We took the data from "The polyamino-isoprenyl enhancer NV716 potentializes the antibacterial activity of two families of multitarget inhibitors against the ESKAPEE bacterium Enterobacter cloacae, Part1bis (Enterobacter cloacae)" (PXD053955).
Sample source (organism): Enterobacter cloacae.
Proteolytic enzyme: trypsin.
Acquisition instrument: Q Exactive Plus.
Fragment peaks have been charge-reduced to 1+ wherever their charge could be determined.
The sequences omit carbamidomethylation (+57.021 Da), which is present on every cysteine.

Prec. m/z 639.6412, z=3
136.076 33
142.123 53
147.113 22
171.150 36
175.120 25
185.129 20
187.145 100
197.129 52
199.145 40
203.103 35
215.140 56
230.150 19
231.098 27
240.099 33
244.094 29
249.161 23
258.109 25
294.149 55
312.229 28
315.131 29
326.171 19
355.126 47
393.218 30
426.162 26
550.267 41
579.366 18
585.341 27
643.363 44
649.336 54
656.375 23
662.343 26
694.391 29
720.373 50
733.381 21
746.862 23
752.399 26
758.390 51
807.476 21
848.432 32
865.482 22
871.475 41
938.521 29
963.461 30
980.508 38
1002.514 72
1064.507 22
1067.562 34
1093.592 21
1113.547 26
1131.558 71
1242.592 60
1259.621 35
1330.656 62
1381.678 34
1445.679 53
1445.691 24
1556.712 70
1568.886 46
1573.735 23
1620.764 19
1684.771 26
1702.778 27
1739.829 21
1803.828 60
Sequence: ITEQDAQEMIDHLVM[Oxidation]K (0.99)
Formula: C80H133N21O29S2
Monoisotopic mass: 1915.9019 Da
Mass error: -0.1 ppm
Explained intensity: 62%
Order not shown by the fragments: H12-L13
Annotation:
ion	m/z
a2	187.145
y8	1002.514
y9	1131.558
y13-NH3	1556.712
y11	1330.656
y10-NH3	1242.592
y15	1803.828
b2	215.140
y2	294.149
y12	1445.679
b2-H2O	197.129
y6	758.390
y5	643.363
y7	871.475
y10	1259.621
TE-CO internal	203.103
y9-CH4SO	1067.562
y12-CH4SO	1381.678
EQ-H2O internal	240.099
y3	393.218
y6-CH4SO	694.391
y8-CH4SO	938.521
QD internal	244.094
QDA internal	315.131
TE internal	231.098
y14	1702.778
y9-H2O	1113.547
y14-H2O	1684.771
EQ internal	258.109
y13	1573.735
y1	147.113
y15-CH4SO	1739.829
y7-CH4SO	807.476
y2-CH4SO	230.150
b3-H2O	326.171
y5-CH4SO	579.366